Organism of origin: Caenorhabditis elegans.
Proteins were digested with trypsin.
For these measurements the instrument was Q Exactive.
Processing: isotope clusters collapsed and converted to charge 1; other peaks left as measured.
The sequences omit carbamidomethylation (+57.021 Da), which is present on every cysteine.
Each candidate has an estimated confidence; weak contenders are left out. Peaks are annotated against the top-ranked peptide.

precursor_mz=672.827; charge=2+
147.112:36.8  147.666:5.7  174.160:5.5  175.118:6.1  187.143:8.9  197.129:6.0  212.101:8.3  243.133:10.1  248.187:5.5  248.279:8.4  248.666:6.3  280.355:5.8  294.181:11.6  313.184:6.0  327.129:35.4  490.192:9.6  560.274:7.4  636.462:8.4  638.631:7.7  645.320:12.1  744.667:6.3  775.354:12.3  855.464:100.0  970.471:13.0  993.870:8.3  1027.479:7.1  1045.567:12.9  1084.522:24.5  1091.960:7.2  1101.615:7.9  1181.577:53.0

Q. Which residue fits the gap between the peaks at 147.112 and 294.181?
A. Peak-to-peak difference 147.069; matches phenylalanine (F), residue mass 147.068.

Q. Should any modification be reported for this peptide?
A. None.

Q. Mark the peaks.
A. y1+ = 147.112, y2+ = 294.181, y5+ = 645.320, y7+ = 855.464, y8+ = 970.471, y9+ = 1084.522, y10+ = 1181.577, b4+ = 490.192, int PN = 212.101, int PND = 327.129

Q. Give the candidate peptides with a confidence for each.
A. YPNDPITSYFK 0.99